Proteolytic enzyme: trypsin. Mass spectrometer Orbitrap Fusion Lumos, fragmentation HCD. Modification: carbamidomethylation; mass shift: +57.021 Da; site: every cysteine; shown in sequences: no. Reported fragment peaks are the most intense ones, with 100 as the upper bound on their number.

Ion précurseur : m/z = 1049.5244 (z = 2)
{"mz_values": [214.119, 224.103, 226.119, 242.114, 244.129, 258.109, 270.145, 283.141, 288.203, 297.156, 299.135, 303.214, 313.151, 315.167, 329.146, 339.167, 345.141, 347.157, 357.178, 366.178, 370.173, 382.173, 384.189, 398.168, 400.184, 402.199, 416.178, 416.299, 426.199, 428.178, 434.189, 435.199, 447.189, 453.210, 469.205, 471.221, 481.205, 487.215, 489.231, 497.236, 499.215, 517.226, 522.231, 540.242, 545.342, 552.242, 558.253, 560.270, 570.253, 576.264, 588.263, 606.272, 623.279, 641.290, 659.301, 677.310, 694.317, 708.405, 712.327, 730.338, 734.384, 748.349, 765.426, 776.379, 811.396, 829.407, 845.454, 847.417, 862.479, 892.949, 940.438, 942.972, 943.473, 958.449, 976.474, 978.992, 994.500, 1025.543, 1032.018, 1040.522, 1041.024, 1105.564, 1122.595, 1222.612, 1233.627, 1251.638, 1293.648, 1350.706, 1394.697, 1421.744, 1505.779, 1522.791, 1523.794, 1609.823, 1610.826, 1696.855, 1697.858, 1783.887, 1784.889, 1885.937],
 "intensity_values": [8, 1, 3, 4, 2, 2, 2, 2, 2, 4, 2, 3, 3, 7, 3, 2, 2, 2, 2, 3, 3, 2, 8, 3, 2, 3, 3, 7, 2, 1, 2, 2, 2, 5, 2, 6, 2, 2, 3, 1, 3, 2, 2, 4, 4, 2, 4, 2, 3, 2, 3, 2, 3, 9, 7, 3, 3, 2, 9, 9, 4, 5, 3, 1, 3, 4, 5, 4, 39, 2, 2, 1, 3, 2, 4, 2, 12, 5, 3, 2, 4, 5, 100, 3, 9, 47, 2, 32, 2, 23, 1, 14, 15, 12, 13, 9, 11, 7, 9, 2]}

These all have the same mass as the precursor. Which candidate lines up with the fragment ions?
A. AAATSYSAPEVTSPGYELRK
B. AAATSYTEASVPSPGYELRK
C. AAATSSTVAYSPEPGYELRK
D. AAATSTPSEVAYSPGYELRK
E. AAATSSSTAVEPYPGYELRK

The answer is E.

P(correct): 99%
Identified fragments: {"1122.595": "y9", "1251.638": "y10", "862.479": "y7", "1350.706": "y11", "1421.744": "y12", "1523.794": "y13 iso1", "1522.791": "y13", "1610.826": "y14 iso1", "1609.823": "y14", "1697.858": "y15 iso1", "730.338": "b9-H2O", "1784.889": "y16 iso1", "1696.855": "y15", "1233.627": "y10-H2O", "214.119": "b3", "384.189": "b5-H2O", "416.299": "y3", "315.167": "b4", "1783.887": "y16", "659.301": "b8-H2O", "471.221": "b6-H2O", "1105.564": "y9-NH3", "1025.543": "y8", "845.454": "y7-NH3", "748.349": "b9", "297.156": "b4-H2O", "558.253": "b7-H2O", "1041.024": "precursor-NH3^2", "829.407": "b10-H2O", "545.342": "y4", "847.417": "b10", "677.310": "b8", "489.231": "b6", "402.199": "b5", "765.426": "y6", "943.473": "y17^2 iso1", "226.119": "AAT-H2O internal", "303.214": "y2", "244.129": "AAT internal", "958.449": "b11-H2O", "447.189": "PGYE internal", "560.270": "PGYEL internal", "576.264": "b7", "347.157": "ATSS internal", "708.405": "y5", "1040.522": "precursor-H2O^2", "942.972": "y17^2", "1505.779": "y13-NH3"}